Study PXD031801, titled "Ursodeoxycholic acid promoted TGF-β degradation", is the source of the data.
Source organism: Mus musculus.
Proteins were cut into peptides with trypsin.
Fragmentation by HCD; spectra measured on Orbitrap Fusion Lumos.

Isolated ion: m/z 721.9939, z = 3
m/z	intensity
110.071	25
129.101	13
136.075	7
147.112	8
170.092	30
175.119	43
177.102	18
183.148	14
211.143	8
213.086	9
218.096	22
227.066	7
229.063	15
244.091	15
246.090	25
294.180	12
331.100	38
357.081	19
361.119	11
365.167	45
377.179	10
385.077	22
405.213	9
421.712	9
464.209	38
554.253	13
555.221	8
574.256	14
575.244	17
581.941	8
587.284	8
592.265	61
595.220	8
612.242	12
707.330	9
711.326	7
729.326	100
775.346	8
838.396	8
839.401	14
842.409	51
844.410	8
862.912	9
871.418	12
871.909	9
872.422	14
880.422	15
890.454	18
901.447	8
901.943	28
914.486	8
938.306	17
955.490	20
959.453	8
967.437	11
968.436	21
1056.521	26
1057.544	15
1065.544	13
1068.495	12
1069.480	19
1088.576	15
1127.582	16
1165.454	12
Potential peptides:
  NMDPLNDNVATLLHQSSDR + an aluminium ion in place of three protons (+23.958 Da) (site open) (high)
Protein's organism: Mus musculus | Measured neutral mass: 2162.960 Da
Interpreted peaks: 110.071 is immonium H, 175.119 is y1, 183.148 is internal PL-CO, 211.143 is internal PL, 218.096 is a2, 229.063 is b2-NH3, 246.090 is b2, 357.081 is a3, 365.167 is y6(2+), 377.179 is y3, 385.077 is b3, 421.712 is y7(2+), 464.209 is y4, 554.253 is internal PLNDN, 574.256 is y5-H2O, 575.244 is y5-NH3, 592.265 is y5, 595.220 is b5, 711.326 is y6-H2O, 729.326 is y6, 842.409 is y7, 890.454 is y16(2+), 955.490 is y8, 1127.582 is y10